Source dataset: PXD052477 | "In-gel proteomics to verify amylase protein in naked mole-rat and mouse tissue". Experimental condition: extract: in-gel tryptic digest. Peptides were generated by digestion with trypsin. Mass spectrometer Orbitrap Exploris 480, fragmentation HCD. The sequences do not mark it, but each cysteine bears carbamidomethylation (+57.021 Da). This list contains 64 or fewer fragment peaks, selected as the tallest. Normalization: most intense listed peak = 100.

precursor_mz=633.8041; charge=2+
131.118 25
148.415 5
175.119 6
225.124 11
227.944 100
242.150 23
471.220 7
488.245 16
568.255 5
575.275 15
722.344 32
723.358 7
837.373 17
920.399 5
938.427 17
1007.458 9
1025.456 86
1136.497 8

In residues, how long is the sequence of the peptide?
A total of 11 residues.

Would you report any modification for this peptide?
No, none to report.

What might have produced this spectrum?
LQSTDFSPSER (confidence 0.99)

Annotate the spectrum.
m/z 175.119: y1
m/z 225.124: b2-17
m/z 242.150: b2
m/z 471.220: y4-17
m/z 488.245: y4
m/z 568.255: y10-18(2+)
m/z 575.275: y5
m/z 722.344: y6
m/z 837.373: y7
m/z 920.399: y8-18
m/z 938.427: y8
m/z 1007.458: y9-18
m/z 1025.456: y9
m/z 1136.497: y10-17

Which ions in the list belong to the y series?
y1, y4, y5, y6, y7, y8 and y9.